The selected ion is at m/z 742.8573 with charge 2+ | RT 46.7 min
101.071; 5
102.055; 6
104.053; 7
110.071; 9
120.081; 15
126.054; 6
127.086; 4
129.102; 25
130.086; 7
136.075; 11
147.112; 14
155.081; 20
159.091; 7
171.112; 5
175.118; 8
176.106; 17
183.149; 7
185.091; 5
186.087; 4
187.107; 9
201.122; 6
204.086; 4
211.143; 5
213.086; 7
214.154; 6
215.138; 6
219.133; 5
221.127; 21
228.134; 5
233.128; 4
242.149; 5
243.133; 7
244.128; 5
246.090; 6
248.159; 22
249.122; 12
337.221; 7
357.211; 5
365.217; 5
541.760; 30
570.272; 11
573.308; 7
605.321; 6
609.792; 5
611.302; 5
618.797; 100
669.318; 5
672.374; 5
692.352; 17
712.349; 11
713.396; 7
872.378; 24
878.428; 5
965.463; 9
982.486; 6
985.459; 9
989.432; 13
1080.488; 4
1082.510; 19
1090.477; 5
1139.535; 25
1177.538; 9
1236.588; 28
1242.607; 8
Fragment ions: y_1 = 147.112 | y_2 = 248.159 | y_5 = 611.302 | y_6 = 712.349 | y_7 = 872.378 | y_8 = 985.459 | y_9 = 1082.510 | y_9(2+) = 541.760 | y_10 = 1139.535 | y_10(2+) = 570.272 | y_11 = 1236.588 | y_11(2+) = 618.797 | y_12(2+) = 669.318 | b_2 = 249.122 | y_1-H2O = 129.102 | y_1-NH3 = 130.086 | y_11-H2O(2+) = 609.792 | a_2 = 221.127 | int PG-CO = 127.086 | int PG = 155.081 | int PL-CO = 183.149 | int PL = 211.143 | int PGPL = 365.217 | E immonium = 102.055 | F immonium = 120.081
Candidate sequences:
1. FTPGPLC(+57.02)TSFETK	0.99
PTMs: carbamidomethylation on C7
Chemical formula: C67H101N15O21S
Calculated monoisotopic mass: 1483.7017 Da
Precursor mass error: -1.1 ppm
Matched intensity: 61%
Peptide ends: one end was not made by the enzyme

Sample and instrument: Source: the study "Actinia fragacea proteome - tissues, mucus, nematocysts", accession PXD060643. Species of origin: Actinia fragacea. Sample details: extract: SDT buffer protein extract, trypsin digest. Digestion enzyme: trypsin. Note that the instrument was Q Exactive HF.